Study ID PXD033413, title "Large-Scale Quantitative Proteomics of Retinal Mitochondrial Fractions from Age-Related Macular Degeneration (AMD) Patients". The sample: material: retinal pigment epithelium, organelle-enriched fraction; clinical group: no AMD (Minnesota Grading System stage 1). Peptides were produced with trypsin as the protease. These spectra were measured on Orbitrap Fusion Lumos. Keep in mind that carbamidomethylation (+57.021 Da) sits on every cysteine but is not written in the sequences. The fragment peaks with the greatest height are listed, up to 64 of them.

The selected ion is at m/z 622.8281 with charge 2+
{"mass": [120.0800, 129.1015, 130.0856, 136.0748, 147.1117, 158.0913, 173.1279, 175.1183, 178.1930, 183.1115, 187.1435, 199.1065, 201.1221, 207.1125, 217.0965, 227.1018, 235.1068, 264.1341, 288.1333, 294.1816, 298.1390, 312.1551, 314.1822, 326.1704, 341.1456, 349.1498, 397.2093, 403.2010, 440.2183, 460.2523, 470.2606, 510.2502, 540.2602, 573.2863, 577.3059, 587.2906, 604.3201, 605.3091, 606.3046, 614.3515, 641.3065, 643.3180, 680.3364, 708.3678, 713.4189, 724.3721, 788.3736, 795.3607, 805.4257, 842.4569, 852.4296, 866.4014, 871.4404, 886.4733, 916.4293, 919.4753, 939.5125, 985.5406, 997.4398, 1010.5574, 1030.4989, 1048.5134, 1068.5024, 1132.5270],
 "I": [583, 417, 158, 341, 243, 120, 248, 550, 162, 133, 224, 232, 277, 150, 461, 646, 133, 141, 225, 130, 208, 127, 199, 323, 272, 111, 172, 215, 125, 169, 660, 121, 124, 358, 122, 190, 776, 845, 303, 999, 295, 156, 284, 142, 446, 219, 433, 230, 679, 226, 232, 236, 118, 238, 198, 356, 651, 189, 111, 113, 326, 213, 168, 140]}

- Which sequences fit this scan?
  FSAPEVPAEVAK (prob. 99%)

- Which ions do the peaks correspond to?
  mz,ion
120.08,immonium F
129.10,y1-H2O
130.09,y1-NH3
147.11,y1
201.12,y2-NH3
207.11,a2
217.10,b2-H2O
235.11,b2
288.13,b3-H2O
298.14,internal-APE
326.17,internal-PEV
397.21,internal-APEV
403.20,b4
470.26,y9++
614.35,y6
713.42,y7
842.46,y8
939.51,y9
1010.56,y10

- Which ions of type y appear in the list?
  y1, y6, y7, y8, y9 and y10.